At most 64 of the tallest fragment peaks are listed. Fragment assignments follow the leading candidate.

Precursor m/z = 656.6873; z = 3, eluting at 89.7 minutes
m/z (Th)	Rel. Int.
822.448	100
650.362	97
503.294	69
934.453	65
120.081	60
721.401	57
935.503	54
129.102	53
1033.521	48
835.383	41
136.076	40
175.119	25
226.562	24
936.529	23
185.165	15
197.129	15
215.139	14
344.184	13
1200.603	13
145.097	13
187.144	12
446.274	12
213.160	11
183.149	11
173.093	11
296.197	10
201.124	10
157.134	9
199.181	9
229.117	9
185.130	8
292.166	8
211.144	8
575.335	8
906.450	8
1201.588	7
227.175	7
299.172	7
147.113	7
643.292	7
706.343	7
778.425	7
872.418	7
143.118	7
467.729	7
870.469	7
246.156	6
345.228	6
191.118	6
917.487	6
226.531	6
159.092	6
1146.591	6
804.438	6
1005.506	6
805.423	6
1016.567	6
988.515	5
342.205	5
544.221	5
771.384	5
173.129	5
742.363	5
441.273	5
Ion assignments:
120.081	imm F
136.076	imm Y
145.097	TA-28 internal
173.093	TA internal
173.129	TV-28 internal
175.119	y1
185.165	VI-28 internal
187.144	IT-28 internal
197.129	IT-18 internal
201.124	TV internal
213.160	VI internal
215.139	IT internal
229.117	LD internal
246.156	y2
292.166	b2
345.228	y3
441.273	EVVI internal
446.274	y4
467.729	b8^2
503.294	y5
650.362	y6
706.343	b6
721.401	y7
804.438	y8-18
805.423	y8-17
822.448	y8
835.383	b7
934.453	b8
1033.521	b9
Shortlist:
  YKLDDAEVVITAFGTVAR (very high)
Chemical formula: C89H142N22O28 | Monoisotopic mass: 1967.0364 Da | Intensity explained: 67% | Protein's organism: Fervidobacterium pennivorans | Cleavage: one end was not made by the enzyme | Residues the ladder does not order: Y1-K2, L3-A6

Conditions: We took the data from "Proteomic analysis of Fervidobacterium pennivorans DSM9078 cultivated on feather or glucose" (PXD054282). Species sampled: Fervidobacterium pennivorans DSM 9078. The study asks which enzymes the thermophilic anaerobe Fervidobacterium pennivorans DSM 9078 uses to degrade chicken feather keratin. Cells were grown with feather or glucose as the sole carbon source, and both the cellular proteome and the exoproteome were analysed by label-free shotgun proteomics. The sample: strain: DSM 9078; genome: CP003260. Proteins were proteolysed with trypsin. Measured on Orbitrap Exploris 480.